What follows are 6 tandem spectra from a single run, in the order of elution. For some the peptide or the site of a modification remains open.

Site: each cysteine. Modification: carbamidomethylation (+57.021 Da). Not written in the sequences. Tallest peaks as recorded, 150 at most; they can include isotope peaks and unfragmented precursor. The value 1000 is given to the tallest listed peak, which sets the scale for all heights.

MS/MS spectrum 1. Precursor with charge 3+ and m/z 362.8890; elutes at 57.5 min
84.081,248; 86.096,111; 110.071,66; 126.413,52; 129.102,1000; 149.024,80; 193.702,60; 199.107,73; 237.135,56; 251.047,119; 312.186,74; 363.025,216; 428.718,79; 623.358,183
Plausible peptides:
  KKPESELKK - 0.60
Neutral mass: 1085.645 Da
Peak annotations: imm. K-NH3 84.081 | imm. L/I 86.096 | b2++ 129.102

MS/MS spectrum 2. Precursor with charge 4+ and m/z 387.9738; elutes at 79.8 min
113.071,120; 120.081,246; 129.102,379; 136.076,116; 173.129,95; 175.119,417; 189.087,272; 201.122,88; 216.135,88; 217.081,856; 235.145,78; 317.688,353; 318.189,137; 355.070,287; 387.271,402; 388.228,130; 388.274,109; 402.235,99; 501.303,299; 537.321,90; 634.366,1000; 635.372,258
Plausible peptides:
  SKVSVVSEVPFSKR - 0.90
Theoretical neutral mass: 1547.8671 Da; Precursor mass error: -0.7 ppm; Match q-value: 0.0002; Neutral mass: 1547.866 Da; Stretches of unproven order: S1-K2, V3-S4, V6-V9, P10-K13
Peak annotations: imm. F 120.081 | y1 175.119 | internal SE-CO 189.087 | b2 216.135 | internal SE 217.081 | y5++ 317.688 | y5++ isotope 318.189 | b4 402.235 | b5 501.303 | y5 634.366 | y5 isotope 635.372

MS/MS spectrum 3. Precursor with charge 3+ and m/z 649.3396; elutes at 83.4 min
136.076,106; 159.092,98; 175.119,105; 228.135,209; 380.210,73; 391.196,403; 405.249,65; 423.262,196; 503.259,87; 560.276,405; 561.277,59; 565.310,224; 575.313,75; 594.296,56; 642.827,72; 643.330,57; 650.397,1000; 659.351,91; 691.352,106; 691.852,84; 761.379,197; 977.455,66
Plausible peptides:
  DKLAHPPPLSEGEELASR - 0.90
Theoretical neutral mass: 1944.9905 Da; Precursor mass error: +3.3 ppm; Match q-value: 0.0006; Neutral mass: 1944.997 Da; Stretches of unproven order: D1-H5, P8-L9, S10-E11, G12-E13, E14-S17
Peak annotations: y1 175.119 | b7++ 380.210 | internal PPPL 405.249 | b5 565.310 | y5 575.313 | y11++ 594.296 | y12++ 642.827 | y12++ isotope 643.330 | y13++ 691.352 | y13++ isotope 691.852 | y7 761.379 | y9 977.455

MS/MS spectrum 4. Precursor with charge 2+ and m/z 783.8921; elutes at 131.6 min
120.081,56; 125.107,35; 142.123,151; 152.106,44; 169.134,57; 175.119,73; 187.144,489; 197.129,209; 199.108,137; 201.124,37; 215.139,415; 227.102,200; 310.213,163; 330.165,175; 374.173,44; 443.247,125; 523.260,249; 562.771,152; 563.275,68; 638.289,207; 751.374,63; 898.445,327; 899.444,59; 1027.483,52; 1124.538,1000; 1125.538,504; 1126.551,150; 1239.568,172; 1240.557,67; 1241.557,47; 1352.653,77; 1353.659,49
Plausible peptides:
  LTLDPEFLDSFNR - 0.99
Theoretical neutral mass: 1565.7726 Da; Precursor mass error: -1.9 ppm; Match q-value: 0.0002; Neutral mass: 1565.770 Da; Stretches of unproven order: L1-T2, S10-N12
Peak annotations: imm. F 120.081 | y1 175.119 | a2 187.144 | b2-H2O 197.129 | internal PE-CO 199.108 | b2 215.139 | internal PE 227.102 | b3-H2O 310.213 | internal TLD 330.165 | internal PEF 374.173 | b4 443.247 | y4 523.260 | y9++ 562.771 | y9++ isotope 563.275 | y5 638.289 | y6 751.374 | y7 898.445 | y7 isotope 899.444 | y8 1027.483 | y9 1124.538 | y9 isotope 1125.538 | y10 1239.568 | y11 1352.653 | y11 isotope 1353.659

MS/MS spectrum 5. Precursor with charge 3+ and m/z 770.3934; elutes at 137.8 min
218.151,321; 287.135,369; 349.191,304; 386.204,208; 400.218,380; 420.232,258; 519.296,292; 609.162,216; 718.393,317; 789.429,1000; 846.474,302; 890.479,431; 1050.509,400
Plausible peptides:
  ISQAVYLALDNACTAAQVAMAK - 0.90
Theoretical neutral mass: 2308.1555 Da; Precursor mass error: +1.2 ppm; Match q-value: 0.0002; Neutral mass: 2308.158 Da; Stretches of unproven order: I1-A4, V5-A8, L9-A12, A16-Q17, A21-K22
Peak annotations: y2 218.151 | internal SQA 287.135 | y3 349.191 | internal SQAV 386.204 | b4 400.218 | y4 420.232 | y5 519.296 | y7 718.393 | y8 789.429 | b8 846.474 | y9 890.479 | y10 1050.509

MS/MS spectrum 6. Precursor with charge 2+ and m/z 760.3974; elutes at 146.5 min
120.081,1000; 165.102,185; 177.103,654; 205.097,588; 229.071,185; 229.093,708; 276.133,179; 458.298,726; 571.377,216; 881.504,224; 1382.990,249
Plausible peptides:
  GFADFTYFLPITK - 0.90
Theoretical neutral mass: 1518.7759 Da; Precursor mass error: +2.9 ppm; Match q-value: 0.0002; Neutral mass: 1518.780 Da; Stretches of unproven order: G1-F2, D4-T6, Y7-F8, P10-K13
Peak annotations: imm. F 120.081 | a2 177.103 | b2 205.097 | b3 276.133 | y4 458.298 | y5 571.377 | y7 881.504

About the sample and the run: The material is from Caenorhabditis elegans. Young adult worms sonicated in PTS buffer; biotinylated proteins enriched on streptavidin agarose; reduced, alkylated, trypsin digested, detergent removed, C18 desalted. Proteolytic enzyme: trypsin. Which instrument and fragmentation? Q Exactive HF and HCD.